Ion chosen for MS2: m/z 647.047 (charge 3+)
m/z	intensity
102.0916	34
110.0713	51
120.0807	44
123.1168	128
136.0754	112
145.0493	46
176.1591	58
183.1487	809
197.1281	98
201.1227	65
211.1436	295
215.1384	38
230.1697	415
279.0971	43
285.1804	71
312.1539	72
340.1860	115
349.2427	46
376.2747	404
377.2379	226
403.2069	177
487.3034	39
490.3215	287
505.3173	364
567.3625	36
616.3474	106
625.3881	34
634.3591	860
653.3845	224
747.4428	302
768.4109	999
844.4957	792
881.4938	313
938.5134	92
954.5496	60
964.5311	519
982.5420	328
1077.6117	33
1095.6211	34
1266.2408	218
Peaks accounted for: 768.41 [b4], 634.36 [y3], 183.15 [int. LP-CO], 844.50 [y5], 964.53 [b6-H2O], 230.17 [intact tag], 376.27 [y1], 505.32 [y2], 982.54 [b6], 881.49 [b5], 747.44 [y4], 211.14 [int. LP], 490.32 [b2], 377.24 [b1], 653.38 [b3], 340.19 [int. PIE], 136.08 [imm Y], 616.35 [y3-H2O], 197.13 [int. LT-H2O], 954.55 [a6], 349.24 [a1], 120.08 [imm F], 279.10 [int. YD], 487.30 [y2-H2O], 215.14 [int. LT], 1095.62 [b7], 625.39 [a3], 1077.61 [b7-H2O]
Leading candidate: [TMT6plex]-FLYDLTLPIEEK[TMT6plex]
P(correct): 0.99
Theoretical neutral mass: 1938.1120 Da
Matched intensity: 88%
Cleavages seen: 11 of 11
Source protein: C-1-tetrahydrofolate synthase, cytoplasmic (NEMVEDRAFT_v1g158170, A7RG51)
Position in protein: 816-827
Organism: Nematostella vectensis
Measured neutral mass: 1938.119 Da
Residues the ladder does not order: none

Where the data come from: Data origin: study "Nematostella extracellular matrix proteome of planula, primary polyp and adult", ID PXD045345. Organism(s): Nematostella vectensis. Sample conditions: material: decellularized mesoglea (extracellular matrix). The proteins had been digested by trypsin. Spectra from Q Exactive.